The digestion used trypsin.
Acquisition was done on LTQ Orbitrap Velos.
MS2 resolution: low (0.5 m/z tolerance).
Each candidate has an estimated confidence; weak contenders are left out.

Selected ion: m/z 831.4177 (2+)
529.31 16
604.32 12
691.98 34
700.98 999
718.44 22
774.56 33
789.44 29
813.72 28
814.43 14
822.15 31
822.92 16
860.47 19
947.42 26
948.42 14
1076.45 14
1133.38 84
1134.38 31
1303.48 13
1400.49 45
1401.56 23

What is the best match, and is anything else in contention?
NFPGIGESAANWIASK
How sure: firm, 99%

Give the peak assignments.
b5 = 529.31 | y5 = 604.32 | y14-H2O²⁺ = 691.98 | y14²⁺ = 700.98 | y6 = 718.44 | y15²⁺ = 774.56 | y7 = 789.44 | y9 = 947.42 | y9 iso1 = 948.42 | y11 = 1133.38 | y11 iso1 = 1134.38

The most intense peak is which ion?
m/z 700.98 is assigned as y14²⁺, that is, the last 14 residues (PGIGESAANWIASK), charge 2+.

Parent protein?
Cyclase (BEMITA_LOCUS2770, A0A9P0A356), residues 172 to 187.